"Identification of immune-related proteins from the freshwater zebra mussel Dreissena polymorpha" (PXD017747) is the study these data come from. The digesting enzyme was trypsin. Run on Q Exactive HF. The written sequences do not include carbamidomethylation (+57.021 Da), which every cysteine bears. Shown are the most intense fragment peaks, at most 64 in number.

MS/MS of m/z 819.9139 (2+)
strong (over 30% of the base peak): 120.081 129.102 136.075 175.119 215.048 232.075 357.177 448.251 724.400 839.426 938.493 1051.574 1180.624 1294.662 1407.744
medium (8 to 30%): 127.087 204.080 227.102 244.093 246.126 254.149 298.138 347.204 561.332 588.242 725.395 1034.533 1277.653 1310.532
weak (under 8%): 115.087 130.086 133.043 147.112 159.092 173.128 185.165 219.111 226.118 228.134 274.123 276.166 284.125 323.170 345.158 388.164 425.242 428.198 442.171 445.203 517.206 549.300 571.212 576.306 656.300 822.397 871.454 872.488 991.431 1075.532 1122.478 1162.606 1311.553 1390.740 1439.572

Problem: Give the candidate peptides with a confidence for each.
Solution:
* ACLNELVDYITATR: 0.99

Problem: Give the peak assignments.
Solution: {"175.119": "y1", "276.166": "y2", "347.204": "y3", "448.251": "y4", "561.332": "y5", "724.400": "y6", "839.426": "y7", "938.493": "y8", "1051.574": "y9", "1180.624": "y10", "1294.662": "y11", "1407.744": "y12", "232.075": "b2", "345.158": "b3", "588.242": "b5", "822.397": "y7-17", "1162.606": "y10-18", "442.171": "b4-17", "571.212": "b5-17", "204.080": "a2", "228.134": "internal LN", "244.093": "internal NE", "246.126": "internal CL-28", "274.123": "internal CL", "357.177": "internal LNE", "388.164": "internal CLN", "517.206": "internal CLNE", "133.043": "imm. C(cam)", "136.075": "imm. Y"}

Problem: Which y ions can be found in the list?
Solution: y1, y2, y3, y4, y5, y6, y7, y8, y9, y10, y11 and y12.

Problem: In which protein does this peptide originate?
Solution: Serine/threonine protein phosphatase 2A regulatory subunit (DPMN_174582, A0A9D4IH93), residues 88 to 101.

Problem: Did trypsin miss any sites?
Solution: Zero.

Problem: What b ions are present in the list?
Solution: b2, b3 and b5.